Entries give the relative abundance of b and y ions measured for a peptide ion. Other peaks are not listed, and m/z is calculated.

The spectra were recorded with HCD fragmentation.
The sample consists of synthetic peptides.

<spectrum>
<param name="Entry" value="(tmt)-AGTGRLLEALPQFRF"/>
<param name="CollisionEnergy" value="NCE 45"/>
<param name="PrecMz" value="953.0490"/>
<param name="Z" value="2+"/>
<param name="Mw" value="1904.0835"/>
<mz>166.086 301.207 322.187 358.229 449.787 459.276 469.256 514.309 516.298 549.827 606.369 654.896 672.399 694.367 718.925 792.459 807.451 878.488 1027.610 1098.647 1211.731</mz>
<intensity>11 73 55 48 15 29 17 100 17 61 27 13 30 48 20 12 16 27 71 22 15</intensity>
<label>"y1" "b1" "y2" "b2" "b7 2+" "b3" "y3" "b8 2+" "b4" "b9 2+" "b10 2+" "b11 2+" "b5" "y5" "b12 2+" "b13 2+" "y6" "y7" "b8" "b9" "b10"</label>
</spectrum>

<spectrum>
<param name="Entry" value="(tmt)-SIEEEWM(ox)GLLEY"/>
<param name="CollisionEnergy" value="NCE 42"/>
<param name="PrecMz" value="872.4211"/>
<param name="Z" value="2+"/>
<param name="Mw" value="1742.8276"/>
<mz>182.081 317.202 430.286 559.329 688.371 817.414 1003.493 1150.529 1207.550</mz>
<intensity>8 9 11 22 34 100 30 4 9</intensity>
<label>"y1" "b1" "b2" "b3" "b4" "b5" "b6" "b7" "b8"</label>
</spectrum>

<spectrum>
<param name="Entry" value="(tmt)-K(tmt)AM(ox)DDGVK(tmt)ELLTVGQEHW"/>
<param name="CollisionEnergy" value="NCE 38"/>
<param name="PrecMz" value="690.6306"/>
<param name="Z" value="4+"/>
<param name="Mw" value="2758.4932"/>
<mz>205.097 294.218 329.736 342.156 403.254 460.767 471.199 516.972 518.281 546.792 559.986 587.428 596.326 597.681 635.376 656.279 669.058 702.081 721.088 755.347 763.775 806.789 839.476 856.395 862.980 896.018 952.560 969.479 1003.084 1081.129</mz>
<intensity>19 11 7 100 5 13 10 6 20 7 32 5 5 41 44 18 52 15 30 6 19 15 7 6 6 6 9 5 7 6</intensity>
<label>"y1" "b1 2+" "b2 2+" "y2" "b3 2+" "b4 2+" "y3" "b8 3+" "b5 2+" "b6 2+" "b9 3+" "b1" "b7 2+" "b10 3+" "b11 3+" "y5" "b12 3+" "b13 3+" "b14 3+" "y6" "b15 3+" "b16 3+" "b9 2+" "y7" "y13 2+" "b10 2+" "b11 2+" "y8" "b12 2+" "b14 2+"</label>
</spectrum>

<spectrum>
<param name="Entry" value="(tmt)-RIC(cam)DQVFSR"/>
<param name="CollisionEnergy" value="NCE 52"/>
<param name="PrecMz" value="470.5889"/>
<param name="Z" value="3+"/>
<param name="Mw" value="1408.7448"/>
<mz>175.119 193.639 250.181 262.151 330.197 386.271 387.710 409.219 451.739 499.355 508.288 636.346 659.386 751.373 774.413 902.472 911.404</mz>
<intensity>66 23 2 23 9 8 100 28 14 11 9 6 2 1 13 3 2</intensity>
<label>"y1" "b1 2+" "b2 2+" "y2" "b3 2+" "b1" "b4 2+" "y3" "b5 2+" "b2" "y4" "y5" "b3" "y6" "b4" "b5" "y7"</label>
</spectrum>

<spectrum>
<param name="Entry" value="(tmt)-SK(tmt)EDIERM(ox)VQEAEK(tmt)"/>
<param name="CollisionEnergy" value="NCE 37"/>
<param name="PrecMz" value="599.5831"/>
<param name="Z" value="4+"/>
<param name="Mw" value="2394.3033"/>
<mz>288.681 317.202 337.734 376.276 402.255 439.591 459.768 488.602 505.318 516.310 564.311 576.355 580.832 618.334 631.005 658.882 674.019 705.398 739.398 833.457 910.485 932.525 1010.525</mz>
<intensity>1 4 5 42 13 19 100 3 27 21 6 50 34 3 3 2 3 22 12 9 2 5 11</intensity>
<label>"y3 2+" "b1" "b2 2+" "y1" "b3 2+" "b7 3+" "b4 2+" "b8 3+" "y2" "b5 2+" "b10 3+" "y3" "b6 2+" "y8 2+" "b12 3+" "b7 2+" "b13 3+" "y4" "y10 2+" "y5" "b11 2+" "y6" "b13 2+"</label>
</spectrum>

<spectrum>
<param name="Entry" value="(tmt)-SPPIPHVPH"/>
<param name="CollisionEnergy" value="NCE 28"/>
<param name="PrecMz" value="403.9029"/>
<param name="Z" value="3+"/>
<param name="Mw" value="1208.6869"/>
<mz>156.077 245.132 253.130 293.658 317.202 352.198 414.255 429.755 447.253 479.290 489.257 511.308 527.816 586.310 624.392 699.394</mz>
<intensity>60 23 100 99 72 23 60 12 4 5 16 6 4 61 89 1</intensity>
<label>"y1" "y4 2+" "y2" "y5 2+" "b1" "y3" "b2" "b6 2+" "y8 2+" "b7 2+" "y4" "b3" "b8 2+" "y5" "b4" "y6"</label>
</spectrum>

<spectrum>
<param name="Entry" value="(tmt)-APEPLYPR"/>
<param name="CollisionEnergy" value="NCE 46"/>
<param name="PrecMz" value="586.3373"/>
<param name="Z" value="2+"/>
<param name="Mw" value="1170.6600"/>
<mz>175.119 272.172 301.207 323.190 398.260 435.235 436.237 527.303 548.319 624.355 645.372 737.440 774.414 871.467</mz>
<intensity>35 40 71 1 7 11 2 100 5 12 56 14 2 13</intensity>
<label>"y1" "y2" "b1" "y5 2+" "b2" "y3" "y7 2+" "b3" "y4" "b4" "y5" "b5" "y6" "y7"</label>
</spectrum>

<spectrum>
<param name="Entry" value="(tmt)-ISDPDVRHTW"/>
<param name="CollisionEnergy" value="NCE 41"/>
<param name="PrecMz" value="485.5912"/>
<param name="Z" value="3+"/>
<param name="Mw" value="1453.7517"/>
<mz>205.097 306.145 343.254 349.690 430.286 443.204 506.785 545.313 599.305 642.366 698.373 757.393 813.400 856.461 910.453</mz>
<intensity>14 6 20 2 16 3 6 100 6 1 12 24 9 2 2</intensity>
<label>"y1" "y2" "b1" "y5 2+" "b2" "y3" "b7 2+" "b3" "y4" "b4" "y5" "b5" "y6" "b6" "y7"</label>
</spectrum>

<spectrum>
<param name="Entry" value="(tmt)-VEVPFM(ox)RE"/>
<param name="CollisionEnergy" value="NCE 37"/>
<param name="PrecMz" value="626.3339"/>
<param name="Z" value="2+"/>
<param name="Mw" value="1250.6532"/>
<mz>329.239 458.281 552.807 557.350 654.402 695.318 794.387 801.471 923.429</mz>
<intensity>21 71 50 100 8 8 4 29 8</intensity>
<label>"b1" "b2" "b7 2+" "b3" "b4" "y5" "y6" "b5" "y7"</label>
</spectrum>

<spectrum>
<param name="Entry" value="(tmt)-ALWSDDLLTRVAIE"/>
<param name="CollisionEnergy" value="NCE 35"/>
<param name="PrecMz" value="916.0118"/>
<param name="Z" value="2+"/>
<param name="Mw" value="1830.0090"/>
<mz>301.207 414.291 600.371 688.399 700.890 785.943 802.430 842.485 914.567 917.457 1029.594 1030.541 1143.625 1144.621 1231.653 1417.732 1530.816</mz>
<intensity>100 81 17 13 29 43 25 37 70 67 46 43 14 15 25 40 24</intensity>
<label>"b1" "b2" "b3" "y6" "b10 2+" "b12 2+" "b5" "b13 2+" "y8" "b6" "y9" "b7" "b8" "y10" "y11" "y12" "y13"</label>
</spectrum>